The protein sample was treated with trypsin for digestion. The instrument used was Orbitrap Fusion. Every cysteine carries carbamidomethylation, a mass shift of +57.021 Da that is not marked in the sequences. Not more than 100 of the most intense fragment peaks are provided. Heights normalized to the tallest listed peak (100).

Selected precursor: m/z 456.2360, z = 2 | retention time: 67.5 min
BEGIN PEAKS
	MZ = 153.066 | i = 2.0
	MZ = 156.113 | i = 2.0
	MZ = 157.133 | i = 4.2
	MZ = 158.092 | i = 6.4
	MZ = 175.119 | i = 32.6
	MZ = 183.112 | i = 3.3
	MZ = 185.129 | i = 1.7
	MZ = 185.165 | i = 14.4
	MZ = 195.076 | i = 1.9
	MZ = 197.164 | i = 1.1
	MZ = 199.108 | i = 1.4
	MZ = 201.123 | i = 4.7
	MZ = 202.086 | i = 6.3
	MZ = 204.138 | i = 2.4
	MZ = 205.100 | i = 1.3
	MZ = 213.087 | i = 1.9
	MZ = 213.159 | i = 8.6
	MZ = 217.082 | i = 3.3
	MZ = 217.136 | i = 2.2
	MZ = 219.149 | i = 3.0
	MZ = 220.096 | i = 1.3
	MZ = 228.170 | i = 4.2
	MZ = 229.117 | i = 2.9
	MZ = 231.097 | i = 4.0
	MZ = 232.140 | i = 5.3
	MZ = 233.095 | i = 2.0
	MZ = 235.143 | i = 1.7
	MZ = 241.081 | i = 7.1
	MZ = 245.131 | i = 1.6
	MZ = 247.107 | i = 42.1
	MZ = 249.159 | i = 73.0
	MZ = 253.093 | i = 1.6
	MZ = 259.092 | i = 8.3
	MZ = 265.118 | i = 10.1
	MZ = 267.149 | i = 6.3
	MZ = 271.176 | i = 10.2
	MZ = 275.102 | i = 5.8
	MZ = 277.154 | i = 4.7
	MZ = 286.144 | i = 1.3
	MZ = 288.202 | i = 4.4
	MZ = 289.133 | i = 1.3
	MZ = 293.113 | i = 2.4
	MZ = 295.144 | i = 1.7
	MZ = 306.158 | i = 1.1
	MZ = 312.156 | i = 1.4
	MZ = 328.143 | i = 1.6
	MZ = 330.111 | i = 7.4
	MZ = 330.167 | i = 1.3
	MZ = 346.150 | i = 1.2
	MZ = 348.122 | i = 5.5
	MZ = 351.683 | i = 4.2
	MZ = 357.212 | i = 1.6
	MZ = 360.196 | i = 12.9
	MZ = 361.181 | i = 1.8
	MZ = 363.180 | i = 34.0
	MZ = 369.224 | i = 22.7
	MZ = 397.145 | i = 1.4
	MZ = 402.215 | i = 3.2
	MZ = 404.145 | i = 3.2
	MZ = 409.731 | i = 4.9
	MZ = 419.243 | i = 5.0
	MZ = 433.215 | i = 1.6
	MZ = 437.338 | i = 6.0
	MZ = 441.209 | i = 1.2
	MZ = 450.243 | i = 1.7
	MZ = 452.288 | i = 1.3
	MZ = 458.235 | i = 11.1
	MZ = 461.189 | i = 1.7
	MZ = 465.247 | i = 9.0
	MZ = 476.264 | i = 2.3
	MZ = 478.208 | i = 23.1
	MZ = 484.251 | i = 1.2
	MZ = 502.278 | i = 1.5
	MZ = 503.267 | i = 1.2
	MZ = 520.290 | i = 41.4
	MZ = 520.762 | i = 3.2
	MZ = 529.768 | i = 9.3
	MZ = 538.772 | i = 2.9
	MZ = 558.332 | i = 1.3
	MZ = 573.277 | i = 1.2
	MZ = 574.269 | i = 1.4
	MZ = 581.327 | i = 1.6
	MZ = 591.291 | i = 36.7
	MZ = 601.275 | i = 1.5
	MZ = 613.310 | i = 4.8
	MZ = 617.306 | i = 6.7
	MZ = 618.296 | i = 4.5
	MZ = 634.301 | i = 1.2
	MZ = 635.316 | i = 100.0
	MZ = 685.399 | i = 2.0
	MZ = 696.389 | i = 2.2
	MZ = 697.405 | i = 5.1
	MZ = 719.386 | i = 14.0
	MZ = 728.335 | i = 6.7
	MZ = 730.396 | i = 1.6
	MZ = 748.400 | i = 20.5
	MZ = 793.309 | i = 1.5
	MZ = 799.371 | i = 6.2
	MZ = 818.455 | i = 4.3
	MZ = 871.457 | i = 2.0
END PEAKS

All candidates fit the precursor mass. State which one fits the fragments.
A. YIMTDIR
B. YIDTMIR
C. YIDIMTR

Which one? B, YIDTMIR.

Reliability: 0.99
Fragment ions: 158.092 [y1-NH3], 175.119 [y1], 201.123 [int. ID-CO], 205.100 [int. TM-CO], 217.082 [int. DT], 217.136 [int. MI-CO], 229.117 [int. ID], 233.095 [int. TM], 245.131 [int. MI], 249.159 [a2], 271.176 [y2-NH3], 277.154 [b2], 288.202 [y2], 312.156 [int. IDT-H2O], 330.111 [int. DTM-H2O], 330.167 [int. IDT], 348.122 [int. DTM], 402.215 [y3-NH3], 419.243 [y3], 502.278 [y4-H2O], 503.267 [y4-NH3], 520.290 [y4], 617.306 [y5-H2O], 618.296 [y5-NH3], 635.316 [y5], 730.396 [y6-H2O], 748.400 [y6]
Probably mixed in: EYEEVKLDGMR, charge 3, m/z 456.89; its peaks: 293.113 [b2], 306.158 [y2], 363.180 [y3], 478.208 [y4], 591.291 [y5], 719.386 [y6], 818.455 [y7]